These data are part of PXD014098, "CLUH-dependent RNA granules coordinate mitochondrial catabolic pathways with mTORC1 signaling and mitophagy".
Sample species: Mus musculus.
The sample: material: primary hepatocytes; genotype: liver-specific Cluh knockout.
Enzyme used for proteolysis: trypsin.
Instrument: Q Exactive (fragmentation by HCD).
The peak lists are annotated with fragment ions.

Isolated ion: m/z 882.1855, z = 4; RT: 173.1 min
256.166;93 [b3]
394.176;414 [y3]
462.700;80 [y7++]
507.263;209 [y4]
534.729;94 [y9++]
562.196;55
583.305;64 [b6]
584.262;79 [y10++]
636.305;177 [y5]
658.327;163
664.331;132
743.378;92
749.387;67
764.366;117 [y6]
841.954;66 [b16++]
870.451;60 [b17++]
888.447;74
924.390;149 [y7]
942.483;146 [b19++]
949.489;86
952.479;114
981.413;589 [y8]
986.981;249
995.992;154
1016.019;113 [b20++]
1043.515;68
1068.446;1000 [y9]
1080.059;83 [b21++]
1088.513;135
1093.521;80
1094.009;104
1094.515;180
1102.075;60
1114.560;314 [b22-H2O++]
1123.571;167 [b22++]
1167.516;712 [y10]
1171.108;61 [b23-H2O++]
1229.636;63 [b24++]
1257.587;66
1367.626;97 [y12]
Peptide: VGVPTETGALTLNRLC[Carbamidomethyl]GSGFQSIVSGC[Carbamidomethyl]QEIC[Carbamidomethyl]SK - confident
Mods: carbamidomethylation on C16, carbamidomethylation on C27 and carbamidomethylation on C31
Calculated monoisotopic mass: 3524.7062 Da
Precursor mass error: +1.9 ppm
Bond coverage: 16 of 32
Source protein: 3-ketoacyl-CoA thiolase, mitochondrial (Acaa2, Q8BWT1)
Residues: 77-109
Species: Mus musculus
Precursor neutral mass: 3524.713 Da
Order not shown by the fragments: V1-V3, P4-E6, T7-C16, S18-G19, C31-K33